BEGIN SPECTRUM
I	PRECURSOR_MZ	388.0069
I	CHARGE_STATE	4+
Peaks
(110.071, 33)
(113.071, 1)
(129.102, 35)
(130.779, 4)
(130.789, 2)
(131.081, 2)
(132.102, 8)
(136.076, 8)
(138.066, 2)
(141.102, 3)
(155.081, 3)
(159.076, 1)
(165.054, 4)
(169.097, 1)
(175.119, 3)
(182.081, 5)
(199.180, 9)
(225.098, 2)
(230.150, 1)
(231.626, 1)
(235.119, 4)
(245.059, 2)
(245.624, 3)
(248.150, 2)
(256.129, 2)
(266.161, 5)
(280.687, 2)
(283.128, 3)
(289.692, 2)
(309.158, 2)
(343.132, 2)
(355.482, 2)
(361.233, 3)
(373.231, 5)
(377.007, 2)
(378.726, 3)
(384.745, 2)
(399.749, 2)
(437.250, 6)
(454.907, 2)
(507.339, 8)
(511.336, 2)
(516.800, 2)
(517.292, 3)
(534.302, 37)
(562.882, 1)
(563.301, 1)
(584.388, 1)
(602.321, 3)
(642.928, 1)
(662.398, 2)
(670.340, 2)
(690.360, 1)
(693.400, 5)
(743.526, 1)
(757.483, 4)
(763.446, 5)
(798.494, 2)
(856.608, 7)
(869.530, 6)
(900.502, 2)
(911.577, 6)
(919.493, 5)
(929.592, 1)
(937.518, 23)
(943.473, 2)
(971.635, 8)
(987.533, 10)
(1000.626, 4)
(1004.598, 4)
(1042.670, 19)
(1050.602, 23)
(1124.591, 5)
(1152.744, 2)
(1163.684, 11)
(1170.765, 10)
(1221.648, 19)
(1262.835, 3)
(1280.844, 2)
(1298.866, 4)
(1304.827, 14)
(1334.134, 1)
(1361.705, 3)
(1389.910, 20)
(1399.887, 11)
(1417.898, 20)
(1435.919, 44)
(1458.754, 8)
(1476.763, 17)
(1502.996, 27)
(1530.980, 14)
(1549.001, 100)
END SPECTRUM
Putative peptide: HKLKADKARKKLL (very strong)
Modified residues: none; Elemental formula: C70H129N23O16; Monoisotopic mass: 1547.9988 Da; Share of listed intensity explained: 38%; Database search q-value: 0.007; Source protein: Large ribosomal subunit protein eL19 (RPL19, P84098); Location: 143-155; Protein's organism: Homo sapiens
Fragment assignments: 132.102: y1 +L, 856.608: y7, 971.635: y8 +D, 1042.670: y9 +A, 1170.765: y10 +K, 266.161: b2 +HK, 507.339: b4 +LK, 289.692: b5^2 +A, 693.400: b6 +D, 1304.827: b11, 1417.898: b12 +L, 248.150: b2-18, 361.233: b3-18, 280.687: b5-18^2, 1399.887: b12-18, 1389.910: a12, 1549.001: prec, 110.071: immonium H

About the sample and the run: This sample is of Homo sapiens origin. Experimental condition: material: leukemic blasts; clinical group: acute myeloid leukemia; extract: MHC class I peptides. Digestion enzyme: none used. Spectra from Q Exactive HF.